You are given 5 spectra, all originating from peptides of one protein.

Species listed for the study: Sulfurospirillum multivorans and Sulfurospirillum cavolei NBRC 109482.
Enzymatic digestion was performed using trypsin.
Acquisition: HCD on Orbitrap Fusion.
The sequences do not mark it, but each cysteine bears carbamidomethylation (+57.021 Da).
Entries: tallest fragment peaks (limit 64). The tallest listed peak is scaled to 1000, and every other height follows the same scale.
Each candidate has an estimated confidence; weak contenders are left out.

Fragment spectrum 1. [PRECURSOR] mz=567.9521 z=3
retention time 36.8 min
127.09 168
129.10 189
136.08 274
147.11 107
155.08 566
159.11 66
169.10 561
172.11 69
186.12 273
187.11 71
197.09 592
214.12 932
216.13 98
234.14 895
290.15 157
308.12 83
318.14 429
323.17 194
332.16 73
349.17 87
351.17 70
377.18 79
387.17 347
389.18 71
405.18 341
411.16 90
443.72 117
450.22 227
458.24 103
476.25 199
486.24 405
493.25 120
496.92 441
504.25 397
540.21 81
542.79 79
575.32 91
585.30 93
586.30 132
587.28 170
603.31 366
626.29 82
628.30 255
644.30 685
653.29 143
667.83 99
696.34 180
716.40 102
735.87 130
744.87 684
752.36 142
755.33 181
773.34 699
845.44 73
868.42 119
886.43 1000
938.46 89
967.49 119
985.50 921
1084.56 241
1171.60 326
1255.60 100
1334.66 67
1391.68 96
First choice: VNPGYSVVLEGHTDSK
Certainty: 99%
Peak identities: 147.11 y1+, 234.14 y2+, 349.17 y3+, 450.22 y4+, 587.28 y5+, 644.30 y6+, 773.34 y7+, 886.43 y8+, 443.72 y8++, 985.50 y9+, 493.25 y9++, 1084.56 y10+, 542.79 y10++, 1171.60 y11+, 586.30 y11++, 1334.66 y12+, 667.83 y12++, 1391.68 y13+, 696.34 y13++, 744.87 y14++, 496.92 y14+++, 214.12 b2+, 129.10 y1-H2O+, 216.13 y2-H2O+, 626.29 y6-H2O+, 755.33 y7-H2O+, 868.42 y8-H2O+, 967.49 y9-H2O+, 735.87 y14-H2O++, 197.09 b2-NH3+, 351.17 b4-NH3+, 186.12 a2+, 127.09 int. PG-CO, 155.08 int. PG, 159.11 int. SV-CO, 169.10 int. SV-H2O, 187.11 int. SV, 308.12 int. GYS, 318.14 int. PGY, 405.18 int. PGYS, 411.16 int. GHTD, 504.25 int. PGYSV, 603.31 int. PGYSVV, 136.08 Y immonium

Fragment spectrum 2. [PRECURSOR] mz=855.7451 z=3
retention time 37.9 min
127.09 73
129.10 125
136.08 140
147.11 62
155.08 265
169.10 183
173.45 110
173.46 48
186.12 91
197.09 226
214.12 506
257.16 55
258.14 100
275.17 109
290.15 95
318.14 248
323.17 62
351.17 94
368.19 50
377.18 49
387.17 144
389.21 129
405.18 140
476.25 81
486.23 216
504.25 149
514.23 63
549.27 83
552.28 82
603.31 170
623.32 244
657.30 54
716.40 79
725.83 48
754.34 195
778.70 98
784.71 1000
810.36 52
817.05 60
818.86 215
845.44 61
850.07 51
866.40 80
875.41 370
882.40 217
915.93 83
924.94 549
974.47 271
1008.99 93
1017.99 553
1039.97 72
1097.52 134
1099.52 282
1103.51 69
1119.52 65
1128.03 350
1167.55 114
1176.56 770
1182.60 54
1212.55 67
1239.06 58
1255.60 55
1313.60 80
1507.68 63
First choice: VNPGYSVVLEGHTDSKGSDAYNQK
Certainty: 99%
Peak identities: 147.11 y1+, 275.17 y2+, 389.21 y3+, 552.28 y4+, 623.32 y5+, 882.40 y8+, 1097.52 y10+, 549.27 y10++, 1212.55 y11+, 1313.60 y12+, 657.30 y12++, 725.83 y13++, 1507.68 y14+, 754.34 y14++, 818.86 y15++, 875.41 y16++, 924.94 y17++, 974.47 y18++, 1017.99 y19++, 1099.52 y20++, 1128.03 y21++, 1176.56 y22++, 784.71 y22+++, 214.12 b2+, 368.19 b4+, 129.10 y1-H2O+, 257.16 y2-H2O+, 258.14 y2-NH3+, 866.40 y16-H2O++, 915.93 y17-H2O++, 1008.99 y19-H2O++, 1119.52 y21-NH3++, 1167.55 y22-H2O++, 197.09 b2-NH3+, 351.17 b4-NH3+, 514.23 b5-NH3+, 186.12 a2+, 850.07 prec-NH3+++, 127.09 int. PG-CO, 155.08 int. PG, 318.14 int. PGY, 405.18 int. PGYS, 504.25 int. PGYSV, 603.31 int. PGYSVV, 136.08 Y immonium

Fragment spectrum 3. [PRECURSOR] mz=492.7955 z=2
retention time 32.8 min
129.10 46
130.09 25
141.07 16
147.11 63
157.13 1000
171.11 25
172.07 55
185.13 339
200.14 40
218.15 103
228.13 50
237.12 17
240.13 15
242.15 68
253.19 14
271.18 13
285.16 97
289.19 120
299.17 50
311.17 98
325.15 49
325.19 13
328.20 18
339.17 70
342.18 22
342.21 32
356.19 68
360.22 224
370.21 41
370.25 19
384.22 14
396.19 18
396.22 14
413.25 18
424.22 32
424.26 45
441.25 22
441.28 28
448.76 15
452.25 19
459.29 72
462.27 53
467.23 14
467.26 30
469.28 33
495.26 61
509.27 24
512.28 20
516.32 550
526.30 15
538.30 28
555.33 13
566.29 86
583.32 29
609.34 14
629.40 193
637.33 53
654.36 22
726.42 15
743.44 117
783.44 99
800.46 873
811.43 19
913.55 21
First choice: ALGNLGVAAAK
Certainty: 99%
Peak identities: 147.11 y1+, 218.15 y2+, 289.19 y3+, 360.22 y4+, 459.29 y5+, 516.32 y6+, 629.40 y7+, 743.44 y8+, 800.46 y9+, 913.55 y10+, 185.13 b2+, 242.15 b3+, 356.19 b4+, 469.28 b5+, 526.30 b6+, 129.10 y1-H2O+, 130.09 y1-NH3+, 200.14 y2-H2O+, 271.18 y3-H2O+, 342.21 y4-H2O+, 726.42 y8-NH3+, 783.44 y9-NH3+, 448.76 y10-NH3++, 339.17 b4-NH3+, 452.25 b5-NH3+, 509.27 b6-NH3+, 157.13 a2+, 328.20 a4+, 441.28 a5+, 171.11 int. LG, 172.07 int. GN, 228.13 int. NL, 285.16 int. LGN, 299.17 int. GVAA, 342.18 int. GNLG, 384.22 int. NLGV

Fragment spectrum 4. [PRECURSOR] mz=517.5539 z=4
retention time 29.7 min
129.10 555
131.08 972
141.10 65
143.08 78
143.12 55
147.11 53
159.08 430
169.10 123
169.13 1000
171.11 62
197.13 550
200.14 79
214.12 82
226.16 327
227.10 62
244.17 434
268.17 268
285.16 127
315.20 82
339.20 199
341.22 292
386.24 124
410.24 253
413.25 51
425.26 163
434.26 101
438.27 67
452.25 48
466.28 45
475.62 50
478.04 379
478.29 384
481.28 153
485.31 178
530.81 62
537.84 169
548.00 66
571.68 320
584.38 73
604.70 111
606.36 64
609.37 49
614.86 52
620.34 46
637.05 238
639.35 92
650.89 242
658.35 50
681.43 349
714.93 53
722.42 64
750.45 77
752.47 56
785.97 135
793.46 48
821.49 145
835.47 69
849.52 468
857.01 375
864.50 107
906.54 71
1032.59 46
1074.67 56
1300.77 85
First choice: SAPVAAAAKPEPKPAPVVAAPK
Certainty: 99%
Peak identities: 147.11 y1+, 244.17 y2+, 315.20 y3+, 386.24 y4+, 485.31 y5+, 584.38 y6+, 681.43 y7+, 341.22 y7++, 752.47 y8+, 849.52 y9+, 425.26 y9++, 1074.67 y11+, 537.84 y11++, 1300.77 y13+, 650.89 y13++, 434.26 y13+++, 714.93 y14++, 750.45 y15++, 785.97 y16++, 821.49 y17++, 548.00 y17+++, 857.01 y18++, 571.68 y18+++, 906.54 y19++, 604.70 y19+++, 637.05 y20+++, 478.04 y20++++, 159.08 b2+, 639.35 b8+, 864.50 b10+, 129.10 y1-H2O+, 226.16 y2-H2O+, 131.08 a2+, 141.10 int. AP-CO, 143.08 int. AA, 143.12 int. VA-CO, 169.10 int. AP, 169.13 int. PV-CO, 171.11 int. VA, 197.13 int. PV, 200.14 int. AK, 214.12 int. AAA, 227.10 int. PE, 268.17 int. APV, 285.16 int. AAAA, 339.20 int. APVA, 410.24 int. PVAAA, 438.27 int. PVVAA, 452.25 int. KPEP, 481.28 int. PVAAAA, 620.34 int. PEPKPA, 478.29 y20++++ isotope

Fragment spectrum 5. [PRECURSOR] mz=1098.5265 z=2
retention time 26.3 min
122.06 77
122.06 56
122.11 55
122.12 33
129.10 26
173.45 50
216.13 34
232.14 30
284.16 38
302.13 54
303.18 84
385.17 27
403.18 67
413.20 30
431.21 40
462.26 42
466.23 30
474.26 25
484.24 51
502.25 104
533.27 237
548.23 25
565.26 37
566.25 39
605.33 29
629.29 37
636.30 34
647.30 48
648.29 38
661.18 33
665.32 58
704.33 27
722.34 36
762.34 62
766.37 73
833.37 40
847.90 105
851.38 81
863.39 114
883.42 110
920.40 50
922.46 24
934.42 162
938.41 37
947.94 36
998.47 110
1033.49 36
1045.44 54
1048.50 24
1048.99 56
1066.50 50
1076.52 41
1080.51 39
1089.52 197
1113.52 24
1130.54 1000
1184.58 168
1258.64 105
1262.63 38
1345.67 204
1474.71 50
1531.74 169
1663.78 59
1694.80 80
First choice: VTTEAYGESKPVATNDTEAGR
Certainty: 99%
Peak identities: 232.14 y2+, 303.18 y3+, 533.27 y5+, 648.29 y6+, 762.34 y7+, 863.39 y8+, 934.42 y9+, 1033.49 y10+, 1130.54 y11+, 1258.64 y12+, 1345.67 y13+, 1474.71 y14+, 1531.74 y15+, 766.37 y15++, 1694.80 y16+, 847.90 y16++, 883.42 y17++, 947.94 y18++, 998.47 y19++, 1048.99 y20++, 431.21 b4+, 502.25 b5+, 665.32 b6+, 722.34 b7+, 851.38 b8+, 938.41 b9+, 1066.50 b10+, 1262.63 b12+, 1663.78 b16+, 1113.52 y11-NH3+, 284.16 b3-H2O+, 413.20 b4-H2O+, 484.24 b5-H2O+, 647.30 b6-H2O+, 704.33 b7-H2O+, 833.37 b8-H2O+, 920.40 b9-H2O+, 1048.50 b10-H2O+, 474.26 a5+, 1089.52 prec-H2O++, 216.13 int. SK, 302.13 int. TEA, 403.18 int. TTEA

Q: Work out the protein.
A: Outer membrane peptidoglycan-binding protein (SMUL_2633, A0AA86ANZ5, Sulfurospirillum multivorans).

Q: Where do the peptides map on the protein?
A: SAPVAAAAKPEPKPAPVVAAPK (175-196), VNPGYSVVLEGHTDSK (258-273), VNPGYSVVLEGHTDSKGSDAYNQK (258-281), ALGNLGVAAAK (293-303), VTTEAYGESKPVATNDTEAGR (304-324).

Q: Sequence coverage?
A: 23%, that is 78 of 336 residues.